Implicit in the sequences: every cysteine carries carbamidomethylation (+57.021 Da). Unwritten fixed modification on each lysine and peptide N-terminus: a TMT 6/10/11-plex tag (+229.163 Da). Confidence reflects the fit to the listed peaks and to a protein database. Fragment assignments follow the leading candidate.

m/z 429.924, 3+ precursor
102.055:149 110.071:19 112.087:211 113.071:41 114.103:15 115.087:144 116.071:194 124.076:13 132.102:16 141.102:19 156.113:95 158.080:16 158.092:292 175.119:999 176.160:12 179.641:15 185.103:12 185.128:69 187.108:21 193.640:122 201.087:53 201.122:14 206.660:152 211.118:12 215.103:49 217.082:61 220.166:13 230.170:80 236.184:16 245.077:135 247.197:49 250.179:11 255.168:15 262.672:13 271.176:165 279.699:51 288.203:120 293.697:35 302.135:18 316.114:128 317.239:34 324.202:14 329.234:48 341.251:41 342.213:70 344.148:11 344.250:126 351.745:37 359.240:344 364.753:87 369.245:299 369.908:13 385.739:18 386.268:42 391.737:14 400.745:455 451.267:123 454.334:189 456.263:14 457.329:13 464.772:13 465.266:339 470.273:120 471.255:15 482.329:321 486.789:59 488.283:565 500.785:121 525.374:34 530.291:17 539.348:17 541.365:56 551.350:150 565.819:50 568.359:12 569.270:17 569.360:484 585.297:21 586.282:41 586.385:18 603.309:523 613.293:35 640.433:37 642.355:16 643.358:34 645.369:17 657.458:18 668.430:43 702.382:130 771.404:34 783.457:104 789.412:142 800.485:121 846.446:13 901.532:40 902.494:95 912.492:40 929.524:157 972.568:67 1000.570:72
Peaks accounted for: imm E at 102.055 | imm R-NH3 at 112.087 | y1-NH3 at 158.092 | y1 at 175.119 | int. AL at 185.128 | int. SV at 187.108 | b1 2+ at 193.640 | int. EA at 201.087 | int. IS at 201.122 | int. VD at 215.103 | int. DE-CO at 217.082 | cleaved tag at 230.170 | int. DE at 245.077 | b2 2+ at 250.179 | y2-NH3 at 271.176 | y2 at 288.203 | b3 2+ at 293.697 | int. SVD at 302.135 | int. DEA at 316.114 | y3-NH3 at 342.213 | y3 at 359.240 | b1 at 386.268 | b5-H2O 2+ at 391.737 | b5 2+ at 400.745 | b6-H2O 2+ at 456.263 | b6 2+ at 465.266 | y4-H2O at 470.273 | y4-NH3 at 471.255 | b2-NH3 at 482.329 | y4 at 488.283 | b7 2+ at 500.785 | b3-NH3 at 569.360 | y5-H2O at 585.297 | y5-NH3 at 586.282 | b3 at 586.385 | y5 at 603.309 | b4-NH3 at 668.430 | y6 at 702.382 | y7-H2O at 771.404 | b5-NH3 at 783.457 | y7 at 789.412 | b5 at 800.485 | a6 at 901.532 | y8 at 902.494 | b6-NH3 at 912.492 | b6 at 929.524 | a7 at 972.568 | b7 at 1000.570
Proposed peptide: RISVDEALR
Confidence: 99%
Formula: C52[13C]4H99N16[15N]O17
Intensity explained: 74%
Bonds covered: 8 of 8
Organism: Homo sapiens
Measured neutral mass: 1286.750 Da

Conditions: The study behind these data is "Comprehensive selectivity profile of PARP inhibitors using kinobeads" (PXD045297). The analysed material came from Homo sapiens. Recorded for this sample: material: lysate mix of HEK293, K-562, HepG2 cells and placenta; method: kinobeads pull-down, TMT labelled. Digested with trypsin.